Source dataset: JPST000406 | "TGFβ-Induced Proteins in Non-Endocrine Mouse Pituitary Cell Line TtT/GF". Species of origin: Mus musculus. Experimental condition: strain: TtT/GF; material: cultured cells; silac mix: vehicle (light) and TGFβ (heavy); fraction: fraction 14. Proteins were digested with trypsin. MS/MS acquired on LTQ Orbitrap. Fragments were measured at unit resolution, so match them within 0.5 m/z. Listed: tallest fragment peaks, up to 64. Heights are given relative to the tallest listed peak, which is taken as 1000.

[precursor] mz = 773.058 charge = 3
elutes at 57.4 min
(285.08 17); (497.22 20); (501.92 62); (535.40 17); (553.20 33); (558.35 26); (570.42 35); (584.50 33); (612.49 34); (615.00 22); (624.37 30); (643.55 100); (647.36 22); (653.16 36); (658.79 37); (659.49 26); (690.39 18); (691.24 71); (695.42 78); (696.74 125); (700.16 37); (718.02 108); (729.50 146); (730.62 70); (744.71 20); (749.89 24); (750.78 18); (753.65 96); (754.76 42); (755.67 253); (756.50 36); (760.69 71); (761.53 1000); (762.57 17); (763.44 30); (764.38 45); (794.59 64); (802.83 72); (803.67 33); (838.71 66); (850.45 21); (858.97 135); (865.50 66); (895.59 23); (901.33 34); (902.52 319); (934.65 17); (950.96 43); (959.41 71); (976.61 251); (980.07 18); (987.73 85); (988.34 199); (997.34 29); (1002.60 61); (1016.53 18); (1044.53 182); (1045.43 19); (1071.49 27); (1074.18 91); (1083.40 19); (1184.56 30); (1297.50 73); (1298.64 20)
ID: QTIGNSC[+57.0215]GTIGLIHAVANNQDK[+6.0201] [99%]
Molecular formula: C89[13C]6H159N31O34S
Intensity explained: 57%
Cleavages seen: 14 of 21
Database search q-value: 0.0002
From protein: Ubiquitin carboxyl-terminal hydrolase isozyme L1 (Uchl1, Q9R0P9)
Residues: 84-105
Taxon: Mus musculus
Fragment annotation:
624.37 y5+
695.42 y6+
794.59 y7+
865.50 y8+
1002.60 y9+
501.92 y9++
558.35 y10++
615.00 y11++
643.55 y12++
700.16 y13++
858.97 y16++
902.52 y17++
988.34 y19++
1044.53 y20++
696.74 y20+++
761.53 b7+
718.02 b14-H2O++
753.65 b15-H2O++
1074.18 b21-H2O++
762.57 b7+ isotope